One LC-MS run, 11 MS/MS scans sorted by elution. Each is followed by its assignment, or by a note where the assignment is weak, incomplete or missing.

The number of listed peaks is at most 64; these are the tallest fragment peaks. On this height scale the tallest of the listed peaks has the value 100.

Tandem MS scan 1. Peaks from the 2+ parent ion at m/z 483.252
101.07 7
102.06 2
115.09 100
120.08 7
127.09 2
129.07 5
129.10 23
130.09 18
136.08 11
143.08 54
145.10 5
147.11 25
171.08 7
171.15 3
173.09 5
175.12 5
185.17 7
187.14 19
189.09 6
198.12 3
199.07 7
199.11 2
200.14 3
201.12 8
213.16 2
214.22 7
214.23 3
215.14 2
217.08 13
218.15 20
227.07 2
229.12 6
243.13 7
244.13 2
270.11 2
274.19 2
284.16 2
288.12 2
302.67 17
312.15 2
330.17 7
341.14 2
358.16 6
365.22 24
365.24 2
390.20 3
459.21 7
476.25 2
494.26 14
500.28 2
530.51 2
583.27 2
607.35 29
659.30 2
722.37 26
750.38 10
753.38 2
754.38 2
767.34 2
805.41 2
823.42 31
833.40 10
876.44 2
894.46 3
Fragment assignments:
mz,ion
102.06,imm(E)
115.09,a_2
120.08,imm(F)
129.10,y_1-H2O
130.09,y_1-NH3
143.08,b_2
145.10,int. AT-CO
147.11,y_1
173.09,int. AT
189.09,int. TD-CO
199.07,int. TD-H2O
200.14,y_2-H2O
201.12,y_2-NH3
215.14,int. LE-CO
217.08,int. TD
218.15,y_2
229.12,int. DL
243.13,int. LE
244.13,b_3
270.11,int. ATD-H2O
288.12,int. ATD
312.15,int. TDL-H2O
330.17,int. TDL
341.14,b_4-H2O
358.16,int. DLE
365.22,y_3
390.20,int. LEF
459.21,int. TDLE
476.25,y_4-H2O
494.26,y_4
583.27,b_6-H2O
607.35,y_5
722.37,y_6
805.41,y_7-H2O
823.42,y_7
876.44,y_8-H2O
894.46,y_8
ID: AATDLEFAK (0.99)

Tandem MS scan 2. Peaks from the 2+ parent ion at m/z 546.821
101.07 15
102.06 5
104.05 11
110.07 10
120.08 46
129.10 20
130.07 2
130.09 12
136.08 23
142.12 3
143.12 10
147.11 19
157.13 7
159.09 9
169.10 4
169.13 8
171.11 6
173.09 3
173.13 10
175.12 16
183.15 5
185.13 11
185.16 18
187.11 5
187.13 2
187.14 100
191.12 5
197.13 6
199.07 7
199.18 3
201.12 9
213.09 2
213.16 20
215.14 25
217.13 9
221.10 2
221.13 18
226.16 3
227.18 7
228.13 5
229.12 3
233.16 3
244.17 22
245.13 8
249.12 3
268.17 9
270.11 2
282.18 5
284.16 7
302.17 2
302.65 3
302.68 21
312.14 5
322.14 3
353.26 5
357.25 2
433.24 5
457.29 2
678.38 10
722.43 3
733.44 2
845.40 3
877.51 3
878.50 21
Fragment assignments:
mz,ion
129.10,y_1-H2O
130.09,y_1-NH3
136.08,imm(Y)
143.12,int. LG-CO
147.11,y_1
171.11,int. LG
173.13,int. LS-CO
187.14,a_2
197.13,b_2-H2O
201.12,int. LS
215.14,b_2
226.16,y_2-H2O
244.17,y_2
284.16,b_3-H2O
302.17,b_3
322.14,int. GYT
357.25,y_3
678.38,y_6
878.50,y_8
ID: TLSLGYTLPK (0.85); alternatively none of these (0.15)

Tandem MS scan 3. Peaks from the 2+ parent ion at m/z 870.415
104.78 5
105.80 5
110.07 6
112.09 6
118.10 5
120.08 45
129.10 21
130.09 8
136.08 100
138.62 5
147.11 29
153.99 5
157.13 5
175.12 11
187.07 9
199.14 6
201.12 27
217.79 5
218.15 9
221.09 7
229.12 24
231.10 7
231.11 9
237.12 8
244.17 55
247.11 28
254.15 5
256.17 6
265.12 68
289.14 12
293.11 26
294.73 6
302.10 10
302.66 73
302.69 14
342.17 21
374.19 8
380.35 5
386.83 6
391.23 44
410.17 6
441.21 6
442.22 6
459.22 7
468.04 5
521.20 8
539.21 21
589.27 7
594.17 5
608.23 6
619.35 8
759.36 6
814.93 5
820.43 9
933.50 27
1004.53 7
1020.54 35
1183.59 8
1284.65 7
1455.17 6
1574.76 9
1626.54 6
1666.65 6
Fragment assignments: no ion series assigned
ID: unknown

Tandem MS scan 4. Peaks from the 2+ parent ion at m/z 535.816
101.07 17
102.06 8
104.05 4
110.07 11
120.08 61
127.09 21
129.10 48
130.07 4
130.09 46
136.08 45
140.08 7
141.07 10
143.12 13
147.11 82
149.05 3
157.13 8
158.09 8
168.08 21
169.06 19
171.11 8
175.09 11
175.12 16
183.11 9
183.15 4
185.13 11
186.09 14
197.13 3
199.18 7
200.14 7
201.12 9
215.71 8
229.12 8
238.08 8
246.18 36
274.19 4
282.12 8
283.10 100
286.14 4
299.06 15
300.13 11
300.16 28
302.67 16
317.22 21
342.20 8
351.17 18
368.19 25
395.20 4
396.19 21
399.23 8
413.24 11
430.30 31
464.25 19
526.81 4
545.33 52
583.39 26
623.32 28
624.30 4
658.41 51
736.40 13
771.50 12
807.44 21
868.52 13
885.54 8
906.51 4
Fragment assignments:
mz,ion
101.07,a_1
129.10,y_1-H2O
130.09,y_1-NH3
143.12,int. AV-CO
147.11,y_1
157.13,int. LA-CO
158.09,a_2
168.08,b_2-H2O
169.06,b_2-NH3
171.11,int. AV
185.13,int. LA
186.09,b_2
201.12,int. LD-CO
229.12,int. LD
246.18,y_2
282.12,b_3-H2O
283.10,b_3-NH3
300.13,b_3
300.16,int. DLA
317.22,y_3
342.20,int. LLD
395.20,b_4-H2O
396.19,b_4-NH3
399.23,int. DLAV
413.24,int. LDLA
430.30,y_4
526.81,precursor-H2O++
545.33,y_5
623.32,b_6-H2O
624.30,b_6-NH3
658.41,y_6
736.40,b_7-H2O
771.50,y_7
807.44,b_8-H2O
868.52,y_8-NH3
885.54,y_8
906.51,b_9-H2O
ID: QGNLLDLAVK (0.99)

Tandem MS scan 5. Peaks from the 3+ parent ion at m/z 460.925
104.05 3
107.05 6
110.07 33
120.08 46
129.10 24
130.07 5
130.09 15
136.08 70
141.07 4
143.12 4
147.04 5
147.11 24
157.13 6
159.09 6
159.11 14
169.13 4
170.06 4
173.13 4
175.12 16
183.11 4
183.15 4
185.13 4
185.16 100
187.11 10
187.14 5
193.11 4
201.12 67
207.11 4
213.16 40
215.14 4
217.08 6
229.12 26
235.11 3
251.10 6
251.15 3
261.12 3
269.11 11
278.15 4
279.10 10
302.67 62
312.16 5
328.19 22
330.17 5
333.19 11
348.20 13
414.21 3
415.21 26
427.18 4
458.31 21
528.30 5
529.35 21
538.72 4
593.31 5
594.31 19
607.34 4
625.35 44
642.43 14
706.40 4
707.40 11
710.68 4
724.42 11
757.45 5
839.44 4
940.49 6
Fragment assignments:
mz,ion
104.05,imm(M)
110.07,imm(H)
129.10,y_1-H2O
130.09,y_1-NH3
147.11,y_1
185.16,a_2
213.16,b_2
261.12,y_2-NH3
278.15,y_2
312.16,int. DVP
328.19,b_3
330.17,int. DLT
348.20,int. PLH
415.21,y_3
528.30,y_4
625.35,y_5
724.42,y_6
839.44,y_7
940.49,y_8
ID: VIDLTDVPLHMK (0.99)

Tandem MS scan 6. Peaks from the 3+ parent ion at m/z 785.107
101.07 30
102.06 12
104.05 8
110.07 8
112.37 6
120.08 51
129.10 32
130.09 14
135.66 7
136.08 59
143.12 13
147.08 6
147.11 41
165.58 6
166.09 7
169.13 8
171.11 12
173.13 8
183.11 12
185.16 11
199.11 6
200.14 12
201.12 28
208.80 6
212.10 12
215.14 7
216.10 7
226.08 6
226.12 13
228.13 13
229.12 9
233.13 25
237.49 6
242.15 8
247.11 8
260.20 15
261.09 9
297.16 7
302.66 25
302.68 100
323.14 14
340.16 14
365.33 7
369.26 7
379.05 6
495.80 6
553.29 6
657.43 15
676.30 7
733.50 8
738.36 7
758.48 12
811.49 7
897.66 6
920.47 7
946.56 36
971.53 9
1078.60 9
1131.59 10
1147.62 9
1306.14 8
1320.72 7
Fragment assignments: no ion series assigned
ID: unknown

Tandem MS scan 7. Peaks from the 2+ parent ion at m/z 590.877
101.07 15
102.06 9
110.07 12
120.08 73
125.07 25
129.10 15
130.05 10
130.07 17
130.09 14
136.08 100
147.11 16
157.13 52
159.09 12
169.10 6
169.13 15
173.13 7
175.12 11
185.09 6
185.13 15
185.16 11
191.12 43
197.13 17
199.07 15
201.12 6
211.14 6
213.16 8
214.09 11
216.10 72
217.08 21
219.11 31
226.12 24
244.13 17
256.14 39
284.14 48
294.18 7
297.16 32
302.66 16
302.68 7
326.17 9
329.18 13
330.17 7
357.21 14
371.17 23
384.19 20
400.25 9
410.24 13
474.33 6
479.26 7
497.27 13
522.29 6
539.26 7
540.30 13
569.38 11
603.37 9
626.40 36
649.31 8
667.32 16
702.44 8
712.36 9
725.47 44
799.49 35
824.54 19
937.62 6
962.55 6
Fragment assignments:
mz,ion
175.12,y_1
226.12,b_3-H2O
244.13,b_3
357.21,b_4
569.38,y_5
626.40,y_6
725.47,y_7
824.54,y_8
937.62,y_9
ID: GSVLVVGPLLAR (0.90)

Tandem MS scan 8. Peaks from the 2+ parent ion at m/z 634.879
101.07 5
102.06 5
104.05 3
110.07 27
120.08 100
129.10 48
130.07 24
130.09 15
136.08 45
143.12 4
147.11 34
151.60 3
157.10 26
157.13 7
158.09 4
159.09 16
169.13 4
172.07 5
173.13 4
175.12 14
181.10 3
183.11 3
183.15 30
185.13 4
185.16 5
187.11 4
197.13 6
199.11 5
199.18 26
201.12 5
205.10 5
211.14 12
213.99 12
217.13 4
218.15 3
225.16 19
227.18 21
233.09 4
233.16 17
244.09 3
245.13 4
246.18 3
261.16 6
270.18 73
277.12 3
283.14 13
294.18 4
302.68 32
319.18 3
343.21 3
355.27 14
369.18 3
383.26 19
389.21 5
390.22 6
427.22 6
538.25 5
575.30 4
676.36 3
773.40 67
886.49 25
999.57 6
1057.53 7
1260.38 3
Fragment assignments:
mz,ion
102.06,imm(E)
129.10,a_2
130.09,y_1-NH3
147.11,y_1
157.10,b_2
201.12,y_2-NH3
218.15,y_2
270.18,b_3
355.27,a_4
383.26,b_4
427.22,int. PTLD
575.30,y_5
676.36,y_6
773.40,y_7
886.49,y_8
999.57,y_9
ID: GVLILPTLDEAK (0.99)

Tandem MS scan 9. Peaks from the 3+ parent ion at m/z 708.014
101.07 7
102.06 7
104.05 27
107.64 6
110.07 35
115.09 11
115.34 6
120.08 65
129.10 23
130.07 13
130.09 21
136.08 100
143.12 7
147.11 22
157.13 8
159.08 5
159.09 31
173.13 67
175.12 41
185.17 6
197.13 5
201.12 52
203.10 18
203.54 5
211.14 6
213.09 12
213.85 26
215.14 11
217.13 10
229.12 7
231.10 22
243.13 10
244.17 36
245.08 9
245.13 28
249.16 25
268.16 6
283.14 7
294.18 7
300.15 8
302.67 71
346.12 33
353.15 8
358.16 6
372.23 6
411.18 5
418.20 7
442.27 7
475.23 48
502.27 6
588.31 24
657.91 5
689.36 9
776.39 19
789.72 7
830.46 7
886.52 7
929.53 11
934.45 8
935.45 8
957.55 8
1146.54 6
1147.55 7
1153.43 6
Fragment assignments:
mz,ion
101.07,imm(Q)
102.06,imm(E)
104.05,imm(M)
173.13,a_2
175.12,y_1
201.12,b_2
418.20,y_3
475.23,y_4
502.27,b_5
588.31,y_5
689.36,y_6
776.39,y_7
934.45,y_9
935.45,y_9 isotope
1146.54,y_11
1147.55,y_11 isotope
ID: SILGMIEMTPDGTSTIGQDR (0.99)

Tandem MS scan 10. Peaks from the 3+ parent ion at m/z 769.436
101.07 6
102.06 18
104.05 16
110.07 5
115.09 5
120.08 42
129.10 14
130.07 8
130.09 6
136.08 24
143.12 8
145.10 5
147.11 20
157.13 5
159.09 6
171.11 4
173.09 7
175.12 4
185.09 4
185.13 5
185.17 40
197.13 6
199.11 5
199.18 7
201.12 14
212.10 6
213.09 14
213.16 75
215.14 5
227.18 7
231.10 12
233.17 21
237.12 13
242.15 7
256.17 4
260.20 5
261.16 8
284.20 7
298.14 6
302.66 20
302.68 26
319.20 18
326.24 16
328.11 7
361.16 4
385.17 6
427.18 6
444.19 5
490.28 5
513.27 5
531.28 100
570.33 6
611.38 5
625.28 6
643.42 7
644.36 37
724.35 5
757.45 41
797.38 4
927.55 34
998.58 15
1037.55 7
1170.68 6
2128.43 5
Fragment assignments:
mz,ion
102.06,imm(E)
129.10,y_1-H2O
130.09,y_1-NH3
143.12,int. GI-CO
145.10,int. TA-CO
147.11,y_1
171.11,int. GI
173.09,int. TA
185.09,int. SP
185.17,a_2
199.11,int. PT
199.18,int. LI-CO
201.12,y_2-NH3
213.09,int. PD
213.16,b_2
227.18,int. LI
242.15,int. AGI
284.20,int. GII
298.14,int. PAE
319.20,y_3
326.24,b_3
385.17,int. PDTA
427.18,int. PAEE
513.27,y_5-H2O
531.28,y_5
611.38,b_6
625.28,int. PTPAEE
644.36,y_6
757.45,y_7
927.55,y_9
998.58,y_10
1037.55,b_10
1170.68,y_12
ID: VLISPTPAEEVTAAGIIIPDTAK (0.99)

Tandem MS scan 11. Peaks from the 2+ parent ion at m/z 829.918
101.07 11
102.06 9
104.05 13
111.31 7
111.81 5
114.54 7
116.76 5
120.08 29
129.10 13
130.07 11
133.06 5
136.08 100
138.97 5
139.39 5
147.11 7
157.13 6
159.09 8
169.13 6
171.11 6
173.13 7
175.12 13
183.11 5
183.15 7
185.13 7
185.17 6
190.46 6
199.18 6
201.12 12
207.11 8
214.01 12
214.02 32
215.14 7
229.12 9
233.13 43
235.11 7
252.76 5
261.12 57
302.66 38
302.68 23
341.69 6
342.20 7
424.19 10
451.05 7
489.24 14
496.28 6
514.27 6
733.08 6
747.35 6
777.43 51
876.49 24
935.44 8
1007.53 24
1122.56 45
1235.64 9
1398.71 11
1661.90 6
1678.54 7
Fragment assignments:
mz,ion
104.05,imm(M)
120.08,imm(F)
136.08,imm(Y)
175.12,y_1
201.12,int. LD-CO
207.11,int. SF-CO
215.14,int. TL
229.12,int. LD
233.13,a_2
235.11,int. SF
261.12,b_2
424.19,b_3
489.24,int. PYLD
777.43,y_7
876.49,y_8
1007.53,y_9
1122.56,y_10
1235.64,y_11
1398.71,y_12
ID: YPYLDMVSFGPTLR (0.98)

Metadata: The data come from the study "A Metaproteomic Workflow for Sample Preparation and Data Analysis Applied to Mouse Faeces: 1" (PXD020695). Conditions of this sample: organism: mouse gut metagenome; material: faeces. Cleavage enzyme: trypsin. Note that the data were acquired on Q Exactive HF with HCD fragmentation.